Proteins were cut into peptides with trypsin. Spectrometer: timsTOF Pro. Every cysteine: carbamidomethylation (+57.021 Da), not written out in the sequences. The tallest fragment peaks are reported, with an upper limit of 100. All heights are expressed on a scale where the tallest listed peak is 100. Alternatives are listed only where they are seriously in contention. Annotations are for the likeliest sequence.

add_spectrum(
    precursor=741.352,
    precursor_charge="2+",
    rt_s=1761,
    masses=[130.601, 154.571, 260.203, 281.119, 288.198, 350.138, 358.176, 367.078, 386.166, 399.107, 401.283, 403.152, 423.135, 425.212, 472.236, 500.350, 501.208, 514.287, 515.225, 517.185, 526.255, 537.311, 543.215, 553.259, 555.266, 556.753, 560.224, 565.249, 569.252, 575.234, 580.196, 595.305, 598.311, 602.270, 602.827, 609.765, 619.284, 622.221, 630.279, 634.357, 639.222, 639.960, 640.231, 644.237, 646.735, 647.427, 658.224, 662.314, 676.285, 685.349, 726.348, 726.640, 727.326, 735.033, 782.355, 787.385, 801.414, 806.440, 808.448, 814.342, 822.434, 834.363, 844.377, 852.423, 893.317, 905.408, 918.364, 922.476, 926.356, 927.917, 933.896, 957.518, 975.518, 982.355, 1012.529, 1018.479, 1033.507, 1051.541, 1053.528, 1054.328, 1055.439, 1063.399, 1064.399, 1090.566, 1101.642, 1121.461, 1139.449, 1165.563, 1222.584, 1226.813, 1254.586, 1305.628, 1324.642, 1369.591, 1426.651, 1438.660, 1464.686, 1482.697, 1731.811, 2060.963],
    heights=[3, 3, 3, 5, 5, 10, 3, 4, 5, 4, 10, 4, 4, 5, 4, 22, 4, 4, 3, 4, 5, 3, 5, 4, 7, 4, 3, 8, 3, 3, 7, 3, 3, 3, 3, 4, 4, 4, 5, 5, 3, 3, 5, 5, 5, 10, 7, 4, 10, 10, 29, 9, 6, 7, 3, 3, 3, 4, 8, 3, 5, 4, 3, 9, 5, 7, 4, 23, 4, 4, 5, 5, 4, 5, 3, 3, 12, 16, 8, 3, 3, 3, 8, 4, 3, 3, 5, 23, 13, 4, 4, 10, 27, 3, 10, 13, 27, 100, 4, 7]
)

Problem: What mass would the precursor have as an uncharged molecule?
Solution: 1480.689 Da, which is the difference m/z − 1.00728 multiplied by 2.

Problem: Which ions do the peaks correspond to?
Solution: {"288.198": "y2 +LR", "401.283": "y3 +I", "500.350": "y4 +V", "647.427": "y5 +F", "922.476": "y7 +DC", "1051.541": "y8 +E", "526.255": "y8 2+", "1165.563": "y9 +N", "1222.584": "y10 +G", "662.314": "y11 2+ +T", "560.224": "b6", "982.355": "b9 +DCF", "1033.507": "y8-H2O", "1305.628": "y11-H2O", "543.215": "b6-NH3", "658.224": "b7-NH3", "1063.399": "b10-H2O", "1064.399": "b10-NH3"}

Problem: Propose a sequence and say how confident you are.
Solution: {"GTTGNEDCFVILR": 0.99}

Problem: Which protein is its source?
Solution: Phospho-2-dehydro-3-deoxyheptonate aldolase (PDIGIT_LOCUS14923, A0A9W4URK4), residues 236 to 248.

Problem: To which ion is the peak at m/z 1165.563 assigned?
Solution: The peak at m/z 1165.563 comes from y9, that is, the last 9 residues (NEDCFVILR), charge 1+.